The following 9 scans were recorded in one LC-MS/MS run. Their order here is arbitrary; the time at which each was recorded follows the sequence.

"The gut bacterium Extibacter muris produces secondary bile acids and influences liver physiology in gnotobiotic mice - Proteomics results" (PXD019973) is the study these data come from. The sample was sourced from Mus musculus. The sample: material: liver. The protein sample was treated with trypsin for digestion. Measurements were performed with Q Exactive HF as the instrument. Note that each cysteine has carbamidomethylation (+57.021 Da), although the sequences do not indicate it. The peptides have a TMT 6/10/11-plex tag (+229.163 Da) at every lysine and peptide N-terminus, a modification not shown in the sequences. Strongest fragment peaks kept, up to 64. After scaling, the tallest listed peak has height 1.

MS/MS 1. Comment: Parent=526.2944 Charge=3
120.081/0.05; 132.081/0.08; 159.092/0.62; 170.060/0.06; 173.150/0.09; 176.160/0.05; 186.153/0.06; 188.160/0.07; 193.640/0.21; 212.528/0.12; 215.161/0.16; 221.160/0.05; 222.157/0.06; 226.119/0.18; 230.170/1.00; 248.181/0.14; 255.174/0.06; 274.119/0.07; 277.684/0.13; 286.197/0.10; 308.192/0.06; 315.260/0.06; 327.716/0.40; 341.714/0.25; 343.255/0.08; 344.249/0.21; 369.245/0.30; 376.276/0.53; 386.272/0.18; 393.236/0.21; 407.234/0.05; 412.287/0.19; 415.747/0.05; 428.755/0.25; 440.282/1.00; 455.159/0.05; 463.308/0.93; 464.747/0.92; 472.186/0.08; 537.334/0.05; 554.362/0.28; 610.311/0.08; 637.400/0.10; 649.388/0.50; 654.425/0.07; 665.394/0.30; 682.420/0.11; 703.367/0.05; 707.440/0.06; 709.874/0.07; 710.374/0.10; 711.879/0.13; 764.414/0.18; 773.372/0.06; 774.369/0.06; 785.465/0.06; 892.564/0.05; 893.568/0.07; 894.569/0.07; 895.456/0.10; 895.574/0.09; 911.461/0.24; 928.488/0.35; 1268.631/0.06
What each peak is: 159.092 (Imm-W); 193.640 (b1^2); 226.119 (internal PQ); 230.170 (whole tag); 274.119 (internal WS); 277.684 (b3^2); 341.714 (b4^2); 376.276 (y1); 386.272 (b1); 407.234 (b5^2); 440.282 (b2-17); 463.308 (y2); 464.747 (b6^2); 472.186 (internal PQMD); 537.334 (b3-17); 554.362 (b3); 649.388 (y3); 654.425 (a4); 665.394 (b4-17); 682.420 (b4); 764.414 (y4); 895.456 (y5); 911.461 (b6-17); 928.488 (b6)
Best hit: RAPQMDWSK
Probability correct: 99%
Other candidates: none in contention
RT: 49.5 min

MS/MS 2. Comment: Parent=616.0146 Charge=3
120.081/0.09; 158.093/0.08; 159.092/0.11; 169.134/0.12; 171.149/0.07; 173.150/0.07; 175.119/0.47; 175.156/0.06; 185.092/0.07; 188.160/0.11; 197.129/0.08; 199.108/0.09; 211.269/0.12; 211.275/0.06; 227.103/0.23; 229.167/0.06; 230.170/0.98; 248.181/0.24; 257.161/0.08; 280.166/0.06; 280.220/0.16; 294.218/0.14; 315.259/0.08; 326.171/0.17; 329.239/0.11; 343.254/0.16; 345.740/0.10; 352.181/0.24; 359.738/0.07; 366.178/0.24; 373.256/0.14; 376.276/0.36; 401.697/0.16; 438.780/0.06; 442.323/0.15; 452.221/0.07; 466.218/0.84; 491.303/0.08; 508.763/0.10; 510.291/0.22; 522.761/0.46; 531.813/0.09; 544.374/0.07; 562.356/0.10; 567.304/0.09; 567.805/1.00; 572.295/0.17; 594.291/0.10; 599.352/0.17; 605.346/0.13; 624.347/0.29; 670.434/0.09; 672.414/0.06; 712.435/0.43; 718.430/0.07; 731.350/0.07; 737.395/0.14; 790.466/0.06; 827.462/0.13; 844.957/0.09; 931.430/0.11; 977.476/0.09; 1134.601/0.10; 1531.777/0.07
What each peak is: 158.093 (y1-17); 159.092 (Imm-W); 175.119 (y1); 230.170 (whole tag); 257.161 (y2-17); 294.218 (b1^2); 326.171 (internal DLP); 359.738 (b2^2); 373.256 (y3); 510.291 (b4^2); 567.805 (b5^2); 599.352 (y5); 624.347 (b6^2); 712.435 (y6); 737.395 (b8^2); 827.462 (y7); 1134.601 (b5)
Best hit: KMWDDLPEVVR
Probability correct: 99%
Other candidates: none in contention
RT: 77.2 min

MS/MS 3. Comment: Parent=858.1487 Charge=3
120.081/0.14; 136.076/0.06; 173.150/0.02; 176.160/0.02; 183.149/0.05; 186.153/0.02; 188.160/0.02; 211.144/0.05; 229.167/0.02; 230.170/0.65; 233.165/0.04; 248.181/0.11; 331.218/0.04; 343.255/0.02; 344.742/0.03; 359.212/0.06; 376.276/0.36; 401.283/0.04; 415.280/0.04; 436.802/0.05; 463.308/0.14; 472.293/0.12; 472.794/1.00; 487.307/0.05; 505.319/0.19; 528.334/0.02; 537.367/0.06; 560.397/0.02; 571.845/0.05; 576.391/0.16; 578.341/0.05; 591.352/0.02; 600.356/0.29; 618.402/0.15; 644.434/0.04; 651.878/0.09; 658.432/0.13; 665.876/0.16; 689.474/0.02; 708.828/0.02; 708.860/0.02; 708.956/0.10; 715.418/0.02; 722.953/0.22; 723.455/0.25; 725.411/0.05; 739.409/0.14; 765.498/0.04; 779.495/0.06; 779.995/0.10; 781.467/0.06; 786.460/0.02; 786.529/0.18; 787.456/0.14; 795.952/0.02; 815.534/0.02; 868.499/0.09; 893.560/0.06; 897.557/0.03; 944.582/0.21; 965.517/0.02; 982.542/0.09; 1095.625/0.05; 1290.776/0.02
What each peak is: 120.081 (Imm-F); 136.076 (Imm-Y); 230.170 (whole tag); 331.218 (a1); 359.212 (b1); 376.276 (y1); 415.280 (b3^2); 472.794 (b4^2); 487.307 (y2-18); 505.319 (y2); 571.845 (b6^2); 591.352 (b7-18^2); 600.356 (b7^2); 618.402 (y3); 665.876 (b8^2); 739.409 (b9^2); 781.467 (y4); 795.952 (b10^2); 868.499 (y5); 944.582 (b4); 965.517 (y6-17); 982.542 (y6); 1095.625 (y7)
Best hit: EKLDPTGMFLNSYLEK
Probability correct: 99%
Other candidates: none in contention
RT: 94.2 min

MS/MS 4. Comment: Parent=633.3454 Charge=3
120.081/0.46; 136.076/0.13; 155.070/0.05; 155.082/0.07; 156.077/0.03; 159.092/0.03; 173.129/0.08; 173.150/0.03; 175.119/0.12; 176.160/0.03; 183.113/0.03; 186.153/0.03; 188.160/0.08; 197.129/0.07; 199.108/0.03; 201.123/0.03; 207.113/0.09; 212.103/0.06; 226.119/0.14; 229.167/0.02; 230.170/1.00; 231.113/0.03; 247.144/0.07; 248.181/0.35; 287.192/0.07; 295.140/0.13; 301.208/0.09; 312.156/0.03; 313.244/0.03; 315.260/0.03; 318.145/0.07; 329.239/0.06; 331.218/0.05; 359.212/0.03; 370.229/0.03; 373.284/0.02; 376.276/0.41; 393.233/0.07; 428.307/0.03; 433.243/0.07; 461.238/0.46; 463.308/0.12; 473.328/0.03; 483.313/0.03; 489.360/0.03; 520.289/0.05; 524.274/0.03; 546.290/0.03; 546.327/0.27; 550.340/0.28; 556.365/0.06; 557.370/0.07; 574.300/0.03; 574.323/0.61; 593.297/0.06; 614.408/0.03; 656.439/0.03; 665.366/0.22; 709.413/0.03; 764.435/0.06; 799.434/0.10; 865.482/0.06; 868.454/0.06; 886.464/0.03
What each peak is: 120.081 (Imm-F); 173.129 (internal TV-28); 183.113 (internal TV-18); 201.123 (internal TV); 226.119 (internal PQ); 230.170 (whole tag); 301.208 (b1); 376.276 (y1); 433.243 (y6^2); 461.238 (b2); 463.308 (y2); 546.327 (a3); 550.340 (y3); 574.323 (b3); 665.366 (y4); 764.435 (y5); 799.434 (b5); 865.482 (y6); 868.454 (b6-18); 886.464 (b6)
Best hit: ACIPQSFTVDSSK
Probability correct: 90%
Other candidates: none in contention
RT: 68.5 min

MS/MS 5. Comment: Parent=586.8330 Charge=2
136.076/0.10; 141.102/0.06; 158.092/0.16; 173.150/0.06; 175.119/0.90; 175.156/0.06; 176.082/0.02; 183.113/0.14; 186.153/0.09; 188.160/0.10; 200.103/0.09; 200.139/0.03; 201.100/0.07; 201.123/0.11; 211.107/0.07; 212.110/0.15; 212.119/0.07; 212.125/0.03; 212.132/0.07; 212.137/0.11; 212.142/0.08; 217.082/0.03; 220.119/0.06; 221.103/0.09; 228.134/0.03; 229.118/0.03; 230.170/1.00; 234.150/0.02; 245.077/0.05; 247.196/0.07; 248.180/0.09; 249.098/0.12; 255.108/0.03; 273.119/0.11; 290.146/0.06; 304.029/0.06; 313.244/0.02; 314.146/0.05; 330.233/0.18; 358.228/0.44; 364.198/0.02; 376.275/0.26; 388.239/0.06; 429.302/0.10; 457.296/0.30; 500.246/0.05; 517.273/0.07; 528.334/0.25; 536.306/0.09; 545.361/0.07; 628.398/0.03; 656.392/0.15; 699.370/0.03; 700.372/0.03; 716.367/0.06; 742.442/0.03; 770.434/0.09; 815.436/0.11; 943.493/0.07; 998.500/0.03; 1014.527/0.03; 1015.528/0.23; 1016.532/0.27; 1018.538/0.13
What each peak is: 158.092 (y1-17); 175.119 (y1); 230.170 (whole tag); 273.119 (y2-17); 290.146 (y2); 314.146 (internal AQN); 330.233 (a1); 358.228 (b1); 429.302 (a2); 457.296 (b2); 500.246 (y4-17); 517.273 (y4); 528.334 (b3); 628.398 (a4); 656.392 (b4); 716.367 (y6); 742.442 (a5); 770.434 (b5); 815.436 (y7)
Best hit: QVAQNLDR
Probability correct: 99%
Other candidates: none in contention
RT: 32.8 min

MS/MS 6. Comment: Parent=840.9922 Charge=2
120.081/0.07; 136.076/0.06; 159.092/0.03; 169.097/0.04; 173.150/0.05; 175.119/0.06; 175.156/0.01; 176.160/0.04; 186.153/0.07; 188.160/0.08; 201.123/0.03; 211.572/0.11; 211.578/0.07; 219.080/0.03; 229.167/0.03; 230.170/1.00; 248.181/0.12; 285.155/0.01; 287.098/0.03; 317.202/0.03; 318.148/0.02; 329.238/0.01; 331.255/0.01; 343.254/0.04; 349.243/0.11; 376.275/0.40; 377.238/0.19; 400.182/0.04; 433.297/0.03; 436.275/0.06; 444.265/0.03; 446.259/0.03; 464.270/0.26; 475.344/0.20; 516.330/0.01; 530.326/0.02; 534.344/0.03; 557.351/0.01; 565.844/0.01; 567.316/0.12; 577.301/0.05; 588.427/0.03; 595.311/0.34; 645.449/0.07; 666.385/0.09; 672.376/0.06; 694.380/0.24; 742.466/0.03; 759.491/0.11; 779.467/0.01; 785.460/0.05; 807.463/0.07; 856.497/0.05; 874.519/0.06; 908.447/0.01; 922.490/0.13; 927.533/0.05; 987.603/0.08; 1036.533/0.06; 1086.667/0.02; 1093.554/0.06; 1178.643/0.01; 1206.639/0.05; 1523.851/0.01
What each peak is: 120.081 (Imm-F); 219.080 (internal SM); 230.170 (whole tag); 285.155 (internal NGI); 287.098 (internal DNG); 318.148 (internal SMV); 349.243 (a1); 376.275 (y1); 377.238 (b1); 400.182 (internal IDNG); 436.275 (a2); 446.259 (b2-18); 464.270 (b2); 475.344 (y2); 567.316 (a3); 577.301 (b3-18); 588.427 (y3); 595.311 (b3); 645.449 (y4); 666.385 (a4); 694.380 (b4); 742.466 (y5-17); 759.491 (y5); 779.467 (a5); 807.463 (b5); 874.519 (y6); 922.490 (b6); 987.603 (y7); 1036.533 (b7); 1086.667 (y8); 1093.554 (b8); 1178.643 (a9); 1206.639 (b9)
Best hit: FSMVIDNGIVK
Probability correct: 99%
Other candidates: none in contention
RT: 87.1 min

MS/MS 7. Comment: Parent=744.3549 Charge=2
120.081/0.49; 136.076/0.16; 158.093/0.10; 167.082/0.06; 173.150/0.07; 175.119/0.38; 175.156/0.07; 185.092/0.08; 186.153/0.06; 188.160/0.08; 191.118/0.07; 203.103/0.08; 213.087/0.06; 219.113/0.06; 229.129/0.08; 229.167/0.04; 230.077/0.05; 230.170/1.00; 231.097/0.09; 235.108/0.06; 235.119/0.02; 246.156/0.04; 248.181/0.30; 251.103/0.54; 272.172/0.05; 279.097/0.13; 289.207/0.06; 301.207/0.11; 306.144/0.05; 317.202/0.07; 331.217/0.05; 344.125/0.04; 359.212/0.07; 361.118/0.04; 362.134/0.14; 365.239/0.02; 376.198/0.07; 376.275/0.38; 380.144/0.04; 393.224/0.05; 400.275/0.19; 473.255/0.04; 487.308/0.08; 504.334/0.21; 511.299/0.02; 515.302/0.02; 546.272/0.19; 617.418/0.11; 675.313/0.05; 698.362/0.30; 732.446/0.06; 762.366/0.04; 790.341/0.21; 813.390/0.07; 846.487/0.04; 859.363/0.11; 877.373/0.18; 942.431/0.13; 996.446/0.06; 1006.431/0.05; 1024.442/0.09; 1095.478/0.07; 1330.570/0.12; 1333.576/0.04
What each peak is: 120.081 (Imm-F); 158.093 (y1-17); 175.119 (y1); 229.129 (y2-17); 230.170 (whole tag); 246.156 (y2); 289.207 (a1); 306.144 (internal SFA); 317.202 (b1); 376.198 (y3-17); 393.224 (y3); 546.272 (b3); 675.313 (b4); 698.362 (y6); 790.341 (b5); 813.390 (y7); 859.363 (b6-18); 877.373 (b6); 942.431 (y8); 996.446 (a7); 1006.431 (b7-18); 1024.442 (b7); 1095.478 (b8)
Best hit: SNDEDSFAFAR
Probability correct: 99%
Other candidates: none in contention
RT: 57.8 min

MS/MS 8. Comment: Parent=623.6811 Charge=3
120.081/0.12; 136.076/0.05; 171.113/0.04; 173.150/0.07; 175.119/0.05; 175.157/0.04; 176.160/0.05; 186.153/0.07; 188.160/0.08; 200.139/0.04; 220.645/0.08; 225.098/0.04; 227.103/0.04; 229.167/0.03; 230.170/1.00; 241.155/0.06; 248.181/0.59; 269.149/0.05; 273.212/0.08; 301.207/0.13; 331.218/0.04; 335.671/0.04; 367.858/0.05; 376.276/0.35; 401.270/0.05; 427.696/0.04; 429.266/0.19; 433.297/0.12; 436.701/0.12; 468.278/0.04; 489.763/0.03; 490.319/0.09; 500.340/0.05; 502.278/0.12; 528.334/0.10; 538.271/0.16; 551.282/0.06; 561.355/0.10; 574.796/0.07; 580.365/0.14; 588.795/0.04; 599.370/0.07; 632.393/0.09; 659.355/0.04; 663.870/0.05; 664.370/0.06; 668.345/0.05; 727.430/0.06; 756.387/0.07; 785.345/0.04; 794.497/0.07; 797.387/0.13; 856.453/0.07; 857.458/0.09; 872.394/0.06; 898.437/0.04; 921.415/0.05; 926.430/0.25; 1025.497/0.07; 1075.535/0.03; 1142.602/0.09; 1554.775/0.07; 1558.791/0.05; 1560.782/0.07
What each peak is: 136.076 (Imm-Y); 230.170 (whole tag); 376.276 (y1); 490.319 (y2); 561.355 (y3); 632.393 (y4); 668.345 (b4); 797.387 (b5); 898.437 (a6); 926.430 (b6); 1025.497 (b7)
Best hit: YSSTEEVLVAANK
Probability correct: 99%
Other candidates: none in contention
RT: 67.7 min

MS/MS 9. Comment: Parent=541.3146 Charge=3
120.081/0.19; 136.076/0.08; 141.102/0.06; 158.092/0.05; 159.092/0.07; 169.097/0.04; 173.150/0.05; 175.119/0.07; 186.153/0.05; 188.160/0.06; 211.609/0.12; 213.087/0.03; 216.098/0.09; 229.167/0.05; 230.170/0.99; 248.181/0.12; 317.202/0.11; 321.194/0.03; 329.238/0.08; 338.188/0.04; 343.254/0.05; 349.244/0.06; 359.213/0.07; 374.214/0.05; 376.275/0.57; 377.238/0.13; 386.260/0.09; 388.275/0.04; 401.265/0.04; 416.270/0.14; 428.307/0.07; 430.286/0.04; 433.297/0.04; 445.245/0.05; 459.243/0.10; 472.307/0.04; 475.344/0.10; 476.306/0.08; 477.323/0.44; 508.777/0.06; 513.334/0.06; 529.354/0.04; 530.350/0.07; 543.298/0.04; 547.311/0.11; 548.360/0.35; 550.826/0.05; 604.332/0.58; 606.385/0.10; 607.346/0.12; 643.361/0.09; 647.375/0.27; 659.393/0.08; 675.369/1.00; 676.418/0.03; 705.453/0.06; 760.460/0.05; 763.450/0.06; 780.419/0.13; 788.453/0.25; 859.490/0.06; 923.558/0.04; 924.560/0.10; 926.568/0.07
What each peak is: 216.098 (internal SQ); 230.170 (whole tag); 317.202 (b1); 359.213 (y9^3); 376.275 (y1); 388.275 (a2); 416.270 (b2); 477.323 (y2); 530.350 (y3-18); 547.311 (b3); 548.360 (y3); 604.332 (b4); 647.375 (a5); 659.393 (y4-17); 675.369 (b5); 676.418 (y4); 760.460 (a6); 763.450 (y5); 788.453 (b6); 859.490 (b7)
Best hit: SVMGALASQATK
Probability correct: 99%
Other candidates: none in contention
RT: 66.4 min